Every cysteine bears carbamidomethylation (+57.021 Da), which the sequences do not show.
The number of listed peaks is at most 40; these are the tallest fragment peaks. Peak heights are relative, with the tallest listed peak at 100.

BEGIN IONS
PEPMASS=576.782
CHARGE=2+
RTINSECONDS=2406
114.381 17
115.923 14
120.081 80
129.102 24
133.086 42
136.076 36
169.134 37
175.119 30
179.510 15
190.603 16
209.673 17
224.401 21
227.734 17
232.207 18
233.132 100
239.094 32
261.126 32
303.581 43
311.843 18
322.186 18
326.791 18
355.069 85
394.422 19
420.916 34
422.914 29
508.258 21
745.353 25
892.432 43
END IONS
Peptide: M[+15.9949]IFFEFFR, probability 98%
Modified residues: oxidation on M1
Molecular formula: C58H77N11O12S
Matched intensity: 34%
From protein: Uncharacterized protein (H312_01885, A0A059F0T1)
Position in protein: 314-321
Protein's organism: Anncaliia algerae
Neutral mass: 1151.549 Da
Peak identities: 120.081 = imm F, 175.119 = y1, 233.132 = a2, 261.126 = b2, 322.186 = y2, 892.432 = y6

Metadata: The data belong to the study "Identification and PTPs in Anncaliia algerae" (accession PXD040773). Sample source (organism): Anncaliia algerae. Sample details: material: purified polar tubes from germinated spores; extract: total extract: 2.5% SDS with 100 mM DTT. Peptides were produced with trypsin as the protease. MS2 spectra: HCD, acquired on Q Exactive HF.